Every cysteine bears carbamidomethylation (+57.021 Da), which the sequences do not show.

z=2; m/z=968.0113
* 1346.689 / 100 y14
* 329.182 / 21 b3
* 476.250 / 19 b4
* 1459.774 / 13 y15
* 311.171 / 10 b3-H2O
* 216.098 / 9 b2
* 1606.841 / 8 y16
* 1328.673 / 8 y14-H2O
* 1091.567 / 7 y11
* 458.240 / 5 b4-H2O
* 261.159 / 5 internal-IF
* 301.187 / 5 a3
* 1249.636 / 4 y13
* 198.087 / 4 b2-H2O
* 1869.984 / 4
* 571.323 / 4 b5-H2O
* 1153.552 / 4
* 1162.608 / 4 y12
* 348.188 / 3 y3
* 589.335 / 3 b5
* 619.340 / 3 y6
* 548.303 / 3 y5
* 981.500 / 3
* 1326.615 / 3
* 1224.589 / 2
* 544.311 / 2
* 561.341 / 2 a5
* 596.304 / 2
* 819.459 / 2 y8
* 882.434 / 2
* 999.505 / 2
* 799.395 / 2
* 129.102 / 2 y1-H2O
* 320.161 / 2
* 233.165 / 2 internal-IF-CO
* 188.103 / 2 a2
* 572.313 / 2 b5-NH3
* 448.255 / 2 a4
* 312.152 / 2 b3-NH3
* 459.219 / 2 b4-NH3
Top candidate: NTIFLPSAGSQSLATVSNK (0.99)
Modified residues: none | Theoretical neutral mass: 1934.0109 Da | Precursor error: -1.5 ppm | Cleavages seen: 11 of 18 | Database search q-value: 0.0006 | Precursor neutral mass: 1934.008 Da | Order not fixed by the main ion series: N1-T2, G9-Q11, S12-L13, T15-V16, S17-K19

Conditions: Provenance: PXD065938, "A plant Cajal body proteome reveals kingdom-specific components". This one is from Nicotiana benthamiana. Conditions of this sample: material: leaf nuclear fractions and isolated Cajal bodies; extract: fluorescence-activated sorted nuclei and particles, crosslink reversed; method: label-free, Orbitrap Exploris 480, top20 HCD; pooled peak list. Protease used: trypsin. Peaks come from MaxQuant's processed lists, in which most multiply charged fragments are given as 1+.